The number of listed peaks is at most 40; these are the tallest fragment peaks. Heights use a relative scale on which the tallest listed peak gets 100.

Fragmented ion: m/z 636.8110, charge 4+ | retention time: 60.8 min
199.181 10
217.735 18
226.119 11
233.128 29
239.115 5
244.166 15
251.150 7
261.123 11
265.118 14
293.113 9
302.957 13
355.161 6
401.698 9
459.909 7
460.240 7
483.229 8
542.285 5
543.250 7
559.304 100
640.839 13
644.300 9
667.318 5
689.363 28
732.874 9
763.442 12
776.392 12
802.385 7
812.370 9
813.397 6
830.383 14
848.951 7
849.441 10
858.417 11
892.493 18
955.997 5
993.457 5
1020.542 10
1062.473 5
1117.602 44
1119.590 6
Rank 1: YEIHTWYSSPYPQEYSRLPK [0.99]
Elemental formula: C120H166N28O34; Theoretical neutral mass: 2543.2121 Da; Precursor mass error: +1.1 ppm; Matched intensity: 79%; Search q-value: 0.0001; Source protein: Histone acetyltransferase KAT6A (KAT6A, Q92794); Position in protein: 517-536; Taxon: Homo sapiens
Peaks accounted for:
- 226.119: internal-PQ
- 233.128: internal-PY-28
- 239.115: internal-HT
- 244.166: y(2)
- 251.150: internal-IH
- 261.123: internal-PY
- 265.118: a(2)
- 293.113: b(2)
- 355.161: internal-PQE
- 459.909: y(11)(3+)
- 460.240: y(11)(3+) iso1
- 543.250: b(4)
- 559.304: y(9)(2+)
- 640.839: y(10)(2+)
- 644.300: b(5)
- 689.363: y(11)(2+)
- 732.874: y(12)(2+)
- 763.442: y(6)
- 776.392: y(13)(2+)
- 802.385: a(6)
- 812.370: b(6)-18
- 830.383: b(6)
- 892.493: y(7)
- 993.457: b(7)
- 1020.542: y(8)
- 1062.473: b(8)-18
- 1117.602: y(9)

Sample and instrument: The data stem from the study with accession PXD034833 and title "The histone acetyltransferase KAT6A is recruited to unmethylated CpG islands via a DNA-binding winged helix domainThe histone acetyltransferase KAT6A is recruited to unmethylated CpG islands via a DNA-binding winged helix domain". Taxon: Homo sapiens. The sample: strain: HEK293; material: cells; extract: FLAG immunoprecipitation. The peptides come from proteins digested with trypsin. Setup: Q Exactive HF, HCD.